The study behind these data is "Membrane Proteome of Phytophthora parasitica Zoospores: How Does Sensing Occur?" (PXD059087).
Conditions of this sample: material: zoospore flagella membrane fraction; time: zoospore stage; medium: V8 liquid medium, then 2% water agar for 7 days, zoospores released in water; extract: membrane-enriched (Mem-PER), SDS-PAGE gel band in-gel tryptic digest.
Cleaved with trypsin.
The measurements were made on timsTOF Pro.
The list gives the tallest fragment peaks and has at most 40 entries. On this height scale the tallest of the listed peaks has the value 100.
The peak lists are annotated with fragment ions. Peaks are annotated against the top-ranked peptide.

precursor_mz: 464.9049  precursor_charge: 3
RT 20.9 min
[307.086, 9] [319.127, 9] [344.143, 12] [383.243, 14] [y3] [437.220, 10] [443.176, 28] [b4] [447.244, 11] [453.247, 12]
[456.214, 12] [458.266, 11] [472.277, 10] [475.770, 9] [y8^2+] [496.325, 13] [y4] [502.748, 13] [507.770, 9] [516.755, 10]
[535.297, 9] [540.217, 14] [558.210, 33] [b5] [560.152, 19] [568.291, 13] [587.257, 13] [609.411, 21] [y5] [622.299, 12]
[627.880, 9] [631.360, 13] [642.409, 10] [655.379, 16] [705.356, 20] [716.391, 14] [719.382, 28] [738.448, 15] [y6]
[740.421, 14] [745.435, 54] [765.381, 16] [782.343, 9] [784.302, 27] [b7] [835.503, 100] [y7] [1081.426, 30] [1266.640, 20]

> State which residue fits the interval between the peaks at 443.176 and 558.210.
Observed difference: 115.034. Matching residue: aspartate (D). Residue mass: 115.027.

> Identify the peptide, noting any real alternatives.
DPETDPELLHVK - high, 99%

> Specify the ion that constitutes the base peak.
The peak at m/z 835.503 belongs to y7, i.e. the last 7 residues (PELLHVK), charge 1+.